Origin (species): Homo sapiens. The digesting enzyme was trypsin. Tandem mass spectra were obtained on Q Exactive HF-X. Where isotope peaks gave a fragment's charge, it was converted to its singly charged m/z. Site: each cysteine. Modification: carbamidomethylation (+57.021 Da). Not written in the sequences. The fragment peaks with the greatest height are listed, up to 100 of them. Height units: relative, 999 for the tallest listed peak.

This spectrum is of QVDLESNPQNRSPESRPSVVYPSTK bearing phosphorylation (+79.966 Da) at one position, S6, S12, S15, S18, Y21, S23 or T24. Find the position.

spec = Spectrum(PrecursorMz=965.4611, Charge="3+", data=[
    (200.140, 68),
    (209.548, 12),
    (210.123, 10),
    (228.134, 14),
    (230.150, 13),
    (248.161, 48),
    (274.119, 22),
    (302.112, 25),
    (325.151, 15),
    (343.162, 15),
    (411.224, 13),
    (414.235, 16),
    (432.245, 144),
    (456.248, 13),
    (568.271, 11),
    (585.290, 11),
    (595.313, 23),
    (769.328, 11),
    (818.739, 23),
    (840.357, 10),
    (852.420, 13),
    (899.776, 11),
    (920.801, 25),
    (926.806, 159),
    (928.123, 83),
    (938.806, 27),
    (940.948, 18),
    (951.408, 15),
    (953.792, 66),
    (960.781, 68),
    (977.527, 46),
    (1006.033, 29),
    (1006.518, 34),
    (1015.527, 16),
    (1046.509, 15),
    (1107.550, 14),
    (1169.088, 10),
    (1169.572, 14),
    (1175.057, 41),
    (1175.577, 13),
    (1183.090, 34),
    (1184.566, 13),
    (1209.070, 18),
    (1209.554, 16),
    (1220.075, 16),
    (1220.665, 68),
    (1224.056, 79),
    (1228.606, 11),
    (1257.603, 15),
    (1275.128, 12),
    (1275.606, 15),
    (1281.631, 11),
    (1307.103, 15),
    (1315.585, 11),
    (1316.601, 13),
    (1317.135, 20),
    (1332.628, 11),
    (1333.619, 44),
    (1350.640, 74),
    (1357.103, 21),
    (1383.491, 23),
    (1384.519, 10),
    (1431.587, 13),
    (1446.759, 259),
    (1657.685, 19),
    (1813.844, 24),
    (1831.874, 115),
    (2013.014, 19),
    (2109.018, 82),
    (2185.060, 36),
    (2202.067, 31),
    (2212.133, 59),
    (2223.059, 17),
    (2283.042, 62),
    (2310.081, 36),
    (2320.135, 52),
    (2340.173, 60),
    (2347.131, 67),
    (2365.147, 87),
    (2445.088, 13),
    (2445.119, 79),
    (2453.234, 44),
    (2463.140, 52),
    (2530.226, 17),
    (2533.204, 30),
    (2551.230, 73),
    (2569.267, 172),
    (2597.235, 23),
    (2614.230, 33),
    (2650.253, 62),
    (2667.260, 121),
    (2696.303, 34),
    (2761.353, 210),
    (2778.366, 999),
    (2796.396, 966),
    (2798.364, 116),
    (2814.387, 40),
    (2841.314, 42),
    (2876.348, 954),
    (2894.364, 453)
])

The modified site is S12, giving QVDLESNPQNRS[+79.9663]PESRPSVVYPSTK. Judged by y11 at 1220.665 and y13 at 1446.759, the fit is to S12 and not to S15. The modification must be on S12, not on S6, to fit b11 at 1281.631, y18 at 2109.018 and y19 at 2223.059. Looking at y9 at 977.527, y11 at 1220.665 and y13 at 1446.759, the match is with S12, not with S18.

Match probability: 0.99
Ion assignments: 200.140: a2 | 210.123: b2-H2O | 228.134: b2 | 230.150: y2-H2O | 248.161: y2 | 325.151: b3-H2O | 343.162: b3 | 414.235: y4-H2O | 432.245: y4 | 456.248: b4 | 568.271: b5-NH3 | 585.290: b5 | 595.313: y5 | 769.328: b7-NH3 | 977.527: y9 | 1006.033: y18-H3PO4++ | 1046.509: y18-NH3++ | 1183.090: b21-H3PO4++ | 1220.075: y21++ | 1220.665: y11 | 1275.128: b23-H3PO4++ | 1281.631: b11 | 1315.585: b23-NH3++ | 1350.640: b12-H3PO4 | 1431.587: b12-NH3 | 1446.759: y13 | 1657.685: b14-NH3 | 2109.018: y18 | 2202.067: b20-H3PO4 | 2212.133: y20-H3PO4 | 2223.059: y19 | 2283.042: b20-NH3 | 2310.081: y20 | 2365.147: b21-H3PO4 | 2445.119: b21-H2O | 2463.140: b21 | 2569.267: y23-H3PO4 | 2650.253: b24-H3PO4 | 2667.260: y23 | 2894.364: prec